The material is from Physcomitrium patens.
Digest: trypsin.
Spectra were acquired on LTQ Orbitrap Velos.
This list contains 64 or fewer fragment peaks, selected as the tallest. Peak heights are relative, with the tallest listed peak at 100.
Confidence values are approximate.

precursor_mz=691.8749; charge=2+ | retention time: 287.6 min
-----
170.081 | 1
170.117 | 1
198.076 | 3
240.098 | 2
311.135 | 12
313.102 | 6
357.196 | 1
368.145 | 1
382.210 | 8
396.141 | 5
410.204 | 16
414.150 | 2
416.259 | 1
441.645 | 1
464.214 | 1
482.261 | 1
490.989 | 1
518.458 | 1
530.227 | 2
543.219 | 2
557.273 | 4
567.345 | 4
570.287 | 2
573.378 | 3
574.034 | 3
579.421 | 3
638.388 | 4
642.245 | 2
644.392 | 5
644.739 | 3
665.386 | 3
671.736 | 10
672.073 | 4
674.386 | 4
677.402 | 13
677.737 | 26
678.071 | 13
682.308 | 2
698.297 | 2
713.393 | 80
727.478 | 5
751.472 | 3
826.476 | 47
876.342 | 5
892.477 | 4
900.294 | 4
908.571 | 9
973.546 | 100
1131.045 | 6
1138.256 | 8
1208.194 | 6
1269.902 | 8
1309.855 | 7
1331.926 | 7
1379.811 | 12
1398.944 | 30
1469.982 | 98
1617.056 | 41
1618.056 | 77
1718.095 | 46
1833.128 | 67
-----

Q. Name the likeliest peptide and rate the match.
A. (-17.03)-QQAVFLPAELAGR 99%

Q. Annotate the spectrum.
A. 416.259 y4, 713.393 y7, 357.196 y7^2+, 826.476 y8, 973.546 y9, 240.098 b2, 311.135 b3, 410.204 b4, 557.273 b5, 382.210 a4, 482.261 int. PAELA

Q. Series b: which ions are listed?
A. b2, b3, b4 and b5.

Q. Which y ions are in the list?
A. y4, y7, y8 and y9.

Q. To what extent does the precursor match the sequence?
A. Taking 691.8750 as the calculated m/z, the error equals -0.1 ppm.